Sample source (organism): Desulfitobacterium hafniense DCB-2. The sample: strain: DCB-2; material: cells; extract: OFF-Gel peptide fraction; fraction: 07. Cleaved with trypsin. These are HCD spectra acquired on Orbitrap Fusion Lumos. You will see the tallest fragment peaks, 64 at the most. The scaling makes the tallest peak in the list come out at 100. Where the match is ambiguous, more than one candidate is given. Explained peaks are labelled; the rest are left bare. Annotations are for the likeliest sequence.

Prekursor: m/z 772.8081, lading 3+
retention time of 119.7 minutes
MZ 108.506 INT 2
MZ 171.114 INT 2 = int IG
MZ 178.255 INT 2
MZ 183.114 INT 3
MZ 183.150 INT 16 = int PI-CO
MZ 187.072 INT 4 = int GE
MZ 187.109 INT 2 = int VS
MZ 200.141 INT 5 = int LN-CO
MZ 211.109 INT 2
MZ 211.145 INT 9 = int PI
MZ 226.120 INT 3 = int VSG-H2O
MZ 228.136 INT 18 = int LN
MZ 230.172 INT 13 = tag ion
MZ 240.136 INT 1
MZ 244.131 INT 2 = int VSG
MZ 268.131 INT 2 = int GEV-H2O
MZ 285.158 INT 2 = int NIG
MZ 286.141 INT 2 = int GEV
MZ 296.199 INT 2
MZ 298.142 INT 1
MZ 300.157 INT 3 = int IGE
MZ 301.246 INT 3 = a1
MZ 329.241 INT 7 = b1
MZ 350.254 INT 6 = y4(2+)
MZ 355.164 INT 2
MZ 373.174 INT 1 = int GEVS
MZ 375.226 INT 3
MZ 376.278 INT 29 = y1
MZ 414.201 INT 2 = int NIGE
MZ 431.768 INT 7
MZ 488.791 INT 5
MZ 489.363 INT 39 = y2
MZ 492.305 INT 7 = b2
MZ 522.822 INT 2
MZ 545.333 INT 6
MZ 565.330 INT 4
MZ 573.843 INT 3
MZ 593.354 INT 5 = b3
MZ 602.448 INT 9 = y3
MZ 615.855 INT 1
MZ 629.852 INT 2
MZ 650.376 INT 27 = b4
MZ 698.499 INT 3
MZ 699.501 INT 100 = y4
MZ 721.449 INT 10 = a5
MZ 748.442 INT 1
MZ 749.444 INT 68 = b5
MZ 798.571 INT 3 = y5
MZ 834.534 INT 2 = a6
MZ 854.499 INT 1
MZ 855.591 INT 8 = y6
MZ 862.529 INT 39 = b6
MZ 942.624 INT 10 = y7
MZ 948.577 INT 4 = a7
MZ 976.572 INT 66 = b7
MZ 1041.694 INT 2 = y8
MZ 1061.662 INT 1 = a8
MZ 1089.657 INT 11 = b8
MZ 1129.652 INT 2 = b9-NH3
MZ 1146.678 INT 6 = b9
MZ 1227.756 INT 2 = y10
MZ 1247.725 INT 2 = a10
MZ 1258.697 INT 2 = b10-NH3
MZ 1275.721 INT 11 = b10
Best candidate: [+229.1629]-VYTGVLNIGEVSGVPIIK[+229.1629] 99%
Formula: C102[13C]8H184N22[15N]2O29 | Monoisotopic mass: 2315.3870 Da | Precursor error: +6.7 ppm | Cleavages seen: 17 of 17 | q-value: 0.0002 | Species: Desulfitobacterium hafniense